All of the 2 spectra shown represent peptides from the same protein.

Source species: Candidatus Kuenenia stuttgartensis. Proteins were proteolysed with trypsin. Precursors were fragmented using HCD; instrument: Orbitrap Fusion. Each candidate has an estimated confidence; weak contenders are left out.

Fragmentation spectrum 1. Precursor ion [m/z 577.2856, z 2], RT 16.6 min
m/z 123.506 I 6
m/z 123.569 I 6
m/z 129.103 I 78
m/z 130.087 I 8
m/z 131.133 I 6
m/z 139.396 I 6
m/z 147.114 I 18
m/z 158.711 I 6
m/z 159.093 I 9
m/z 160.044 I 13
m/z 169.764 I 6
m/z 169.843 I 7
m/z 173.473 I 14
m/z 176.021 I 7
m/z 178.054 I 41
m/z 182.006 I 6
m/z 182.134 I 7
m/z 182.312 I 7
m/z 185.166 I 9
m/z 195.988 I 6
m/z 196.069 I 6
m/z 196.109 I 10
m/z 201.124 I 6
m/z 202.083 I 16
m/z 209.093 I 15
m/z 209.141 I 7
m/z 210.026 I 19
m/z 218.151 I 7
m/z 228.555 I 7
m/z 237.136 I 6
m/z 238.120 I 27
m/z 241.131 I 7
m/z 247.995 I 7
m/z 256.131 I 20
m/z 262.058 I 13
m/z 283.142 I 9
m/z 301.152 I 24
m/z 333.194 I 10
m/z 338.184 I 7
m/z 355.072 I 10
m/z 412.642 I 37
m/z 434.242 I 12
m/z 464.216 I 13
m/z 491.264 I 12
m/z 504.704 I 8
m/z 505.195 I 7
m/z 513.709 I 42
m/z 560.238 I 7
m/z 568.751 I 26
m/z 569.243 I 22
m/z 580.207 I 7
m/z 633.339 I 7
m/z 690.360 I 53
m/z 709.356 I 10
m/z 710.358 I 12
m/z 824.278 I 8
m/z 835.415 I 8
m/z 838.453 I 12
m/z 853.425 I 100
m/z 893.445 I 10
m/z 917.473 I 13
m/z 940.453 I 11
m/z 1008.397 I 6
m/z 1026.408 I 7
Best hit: [Carbamidomethyl]-DKYGAQTWK (prob. 0.85)
Fragment matches:
m/z 123.506 I 6 = ?
m/z 123.569 I 6 = ?
m/z 129.103 I 78 = y1-H2O
m/z 130.087 I 8 = y1-NH3
m/z 131.133 I 6 = ?
m/z 139.396 I 6 = ?
m/z 147.114 I 18 = y1
m/z 158.711 I 6 = ?
m/z 159.093 I 9 = immonium W
m/z 160.044 I 13 = ?
m/z 169.764 I 6 = ?
m/z 169.843 I 7 = ?
m/z 173.473 I 14 = ?
m/z 176.021 I 7 = ?
m/z 178.054 I 41 = ?
m/z 182.006 I 6 = ?
m/z 182.134 I 7 = ?
m/z 182.312 I 7 = ?
m/z 185.166 I 9 = ?
m/z 195.988 I 6 = ?
m/z 196.069 I 6 = ?
m/z 196.109 I 10 = ?
m/z 201.124 I 6 = ?
m/z 202.083 I 16 = ?
m/z 209.093 I 15 = ?
m/z 209.141 I 7 = ?
m/z 210.026 I 19 = ?
m/z 218.151 I 7 = ?
m/z 228.555 I 7 = ?
m/z 237.136 I 6 = ?
m/z 238.120 I 27 = ?
m/z 241.131 I 7 = ?
m/z 247.995 I 7 = ?
m/z 256.131 I 20 = ?
m/z 262.058 I 13 = ?
m/z 283.142 I 9 = b2-H2O
m/z 301.152 I 24 = b2
m/z 333.194 I 10 = y2
m/z 338.184 I 7 = ?
m/z 355.072 I 10 = ?
m/z 412.642 I 37 = ?
m/z 434.242 I 12 = y3
m/z 464.216 I 13 = b3
m/z 491.264 I 12 = y8²⁺
m/z 504.704 I 8 = ?
m/z 505.195 I 7 = ?
m/z 513.709 I 42 = ?
m/z 560.238 I 7 = ?
m/z 568.751 I 26 = ?
m/z 569.243 I 22 = ?
m/z 580.207 I 7 = ?
m/z 633.339 I 7 = y5
m/z 690.360 I 53 = y6
m/z 709.356 I 10 = ?
m/z 710.358 I 12 = ?
m/z 824.278 I 8 = ?
m/z 835.415 I 8 = y7-H2O
m/z 838.453 I 12 = ?
m/z 853.425 I 100 = y7
m/z 893.445 I 10 = ?
m/z 917.473 I 13 = ?
m/z 940.453 I 11 = ?
m/z 1008.397 I 6 = ?
m/z 1026.408 I 7 = ?

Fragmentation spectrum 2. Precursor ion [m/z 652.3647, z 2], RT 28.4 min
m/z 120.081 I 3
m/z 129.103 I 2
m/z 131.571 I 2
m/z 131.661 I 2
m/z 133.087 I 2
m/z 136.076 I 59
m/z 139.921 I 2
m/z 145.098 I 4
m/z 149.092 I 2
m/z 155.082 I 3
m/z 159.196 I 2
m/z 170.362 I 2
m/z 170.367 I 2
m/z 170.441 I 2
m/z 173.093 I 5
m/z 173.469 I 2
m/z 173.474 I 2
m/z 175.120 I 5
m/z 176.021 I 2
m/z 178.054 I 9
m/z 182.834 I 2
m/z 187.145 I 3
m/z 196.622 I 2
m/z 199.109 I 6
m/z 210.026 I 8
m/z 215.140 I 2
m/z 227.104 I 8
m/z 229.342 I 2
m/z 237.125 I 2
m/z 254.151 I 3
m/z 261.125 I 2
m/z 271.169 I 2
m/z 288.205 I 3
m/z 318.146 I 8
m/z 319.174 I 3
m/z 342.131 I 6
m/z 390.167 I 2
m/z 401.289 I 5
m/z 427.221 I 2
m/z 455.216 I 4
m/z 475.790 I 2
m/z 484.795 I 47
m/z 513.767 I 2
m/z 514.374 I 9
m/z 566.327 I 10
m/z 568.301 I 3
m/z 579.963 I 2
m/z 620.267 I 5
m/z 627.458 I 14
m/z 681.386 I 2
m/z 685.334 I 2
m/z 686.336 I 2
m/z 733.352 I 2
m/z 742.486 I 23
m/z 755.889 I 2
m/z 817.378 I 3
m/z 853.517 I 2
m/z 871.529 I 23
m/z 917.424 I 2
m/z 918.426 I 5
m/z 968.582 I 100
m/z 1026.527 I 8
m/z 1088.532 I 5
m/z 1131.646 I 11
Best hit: ATYPEDILILR (prob. 0.99)
Fragment matches:
m/z 120.081 I 3 = ?
m/z 129.103 I 2 = ?
m/z 131.571 I 2 = ?
m/z 131.661 I 2 = ?
m/z 133.087 I 2 = ?
m/z 136.076 I 59 = immonium Y
m/z 139.921 I 2 = ?
m/z 145.098 I 4 = a2
m/z 149.092 I 2 = ?
m/z 155.082 I 3 = b2-H2O
m/z 159.196 I 2 = ?
m/z 170.362 I 2 = ?
m/z 170.367 I 2 = ?
m/z 170.441 I 2 = ?
m/z 173.093 I 5 = b2
m/z 173.469 I 2 = ?
m/z 173.474 I 2 = ?
m/z 175.120 I 5 = y1
m/z 176.021 I 2 = ?
m/z 178.054 I 9 = ?
m/z 182.834 I 2 = ?
m/z 187.145 I 3 = ?
m/z 196.622 I 2 = ?
m/z 199.109 I 6 = int PE-CO
m/z 210.026 I 8 = ?
m/z 215.140 I 2 = ?
m/z 227.104 I 8 = int PE
m/z 229.342 I 2 = ?
m/z 237.125 I 2 = ?
m/z 254.151 I 3 = ?
m/z 261.125 I 2 = int YP
m/z 271.169 I 2 = ?
m/z 288.205 I 3 = y2
m/z 318.146 I 8 = b3-H2O
m/z 319.174 I 3 = ?
m/z 342.131 I 6 = int PED
m/z 390.167 I 2 = int YPE
m/z 401.289 I 5 = y3
m/z 427.221 I 2 = ?
m/z 455.216 I 4 = int PEDI
m/z 475.790 I 2 = y8-H2O²⁺
m/z 484.795 I 47 = y8²⁺
m/z 513.767 I 2 = ?
m/z 514.374 I 9 = y4
m/z 566.327 I 10 = y9²⁺
m/z 568.301 I 3 = int PEDIL
m/z 579.963 I 2 = ?
m/z 620.267 I 5 = ?
m/z 627.458 I 14 = y5
m/z 681.386 I 2 = int PEDILI
m/z 685.334 I 2 = ?
m/z 686.336 I 2 = ?
m/z 733.352 I 2 = ?
m/z 742.486 I 23 = y6
m/z 755.889 I 2 = ?
m/z 817.378 I 3 = ?
m/z 853.517 I 2 = y7-H2O
m/z 871.529 I 23 = y7
m/z 917.424 I 2 = ?
m/z 918.426 I 5 = ?
m/z 968.582 I 100 = y8
m/z 1026.527 I 8 = ?
m/z 1088.532 I 5 = ?
m/z 1131.646 I 11 = y9

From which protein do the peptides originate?
Orotidine 5'-phosphate decarboxylase (pyrF, Q1Q1G1, Kuenenia stuttgartiensis).

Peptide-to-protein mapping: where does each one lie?
ATYPEDILILR (228-238), DKYGAQTWK (291-299).

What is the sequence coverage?
6% coverage, from 20 of 322 residues.